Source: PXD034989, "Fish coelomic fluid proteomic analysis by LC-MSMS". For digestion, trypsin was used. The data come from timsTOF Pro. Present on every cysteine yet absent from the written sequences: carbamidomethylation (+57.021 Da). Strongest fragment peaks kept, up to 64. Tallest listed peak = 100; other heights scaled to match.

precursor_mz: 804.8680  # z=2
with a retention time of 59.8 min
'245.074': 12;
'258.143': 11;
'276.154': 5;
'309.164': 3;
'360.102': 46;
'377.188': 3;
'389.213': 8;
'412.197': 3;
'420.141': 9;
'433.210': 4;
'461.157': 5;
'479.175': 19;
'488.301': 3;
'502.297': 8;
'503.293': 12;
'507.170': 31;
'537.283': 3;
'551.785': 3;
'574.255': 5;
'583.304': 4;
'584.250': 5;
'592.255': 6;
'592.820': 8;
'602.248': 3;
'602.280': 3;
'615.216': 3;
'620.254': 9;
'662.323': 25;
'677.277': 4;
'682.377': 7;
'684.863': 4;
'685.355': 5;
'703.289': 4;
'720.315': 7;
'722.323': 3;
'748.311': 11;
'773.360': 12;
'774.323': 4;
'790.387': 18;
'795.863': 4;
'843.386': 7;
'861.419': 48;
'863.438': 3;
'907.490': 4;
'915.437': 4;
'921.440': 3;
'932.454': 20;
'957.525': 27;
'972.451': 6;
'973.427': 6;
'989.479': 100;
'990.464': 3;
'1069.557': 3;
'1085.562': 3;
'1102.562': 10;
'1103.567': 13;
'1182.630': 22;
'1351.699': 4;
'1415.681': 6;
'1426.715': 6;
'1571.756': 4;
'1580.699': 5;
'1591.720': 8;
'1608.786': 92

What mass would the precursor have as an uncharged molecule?
In daltons, 1607.721, from (m/z − 1.00728) × 2.

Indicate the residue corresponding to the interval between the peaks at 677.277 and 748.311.
Delta = 71.034; match: alanine (A) (residue mass 71.037).

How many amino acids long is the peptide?
It has 14 residues.

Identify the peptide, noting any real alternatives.
1) DEDFLGAAQCLNQK, secure

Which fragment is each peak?
245.074 (b2) | 258.143 (y2-NH3) | 360.102 (b3) | 389.213 (y3) | 433.210 (DFLG internal) | 479.175 (a4) | 502.297 (y4) | 507.170 (b4) | 551.785 (y10^2) | 592.255 (a5) | 602.248 (b5-H2O) | 620.254 (b5) | 662.323 (y5) | 677.277 (b6) | 720.315 (a7) | 748.311 (b7) | 773.360 (y6-NH3) | 790.387 (y6) | 795.863 (parent-H2O^2) | 861.419 (y7) | 915.437 (y8-NH3) | 932.454 (y8) | 972.451 (y9-NH3) | 989.479 (y9) | 1102.562 (y10) | 1103.567 (y10 isotope)

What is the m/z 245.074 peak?
The identity of the m/z 245.074 peak is b2: the first 2 residues (DE), charge 1+.

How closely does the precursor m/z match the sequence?
Using the theoretical m/z of 804.8698, one obtains an error of -2.2 ppm.

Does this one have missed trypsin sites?
Missed cleavages: none.

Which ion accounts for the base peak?
m/z 989.479, ion y9, the last 9 residues (GAAQCLNQK), charge 1+.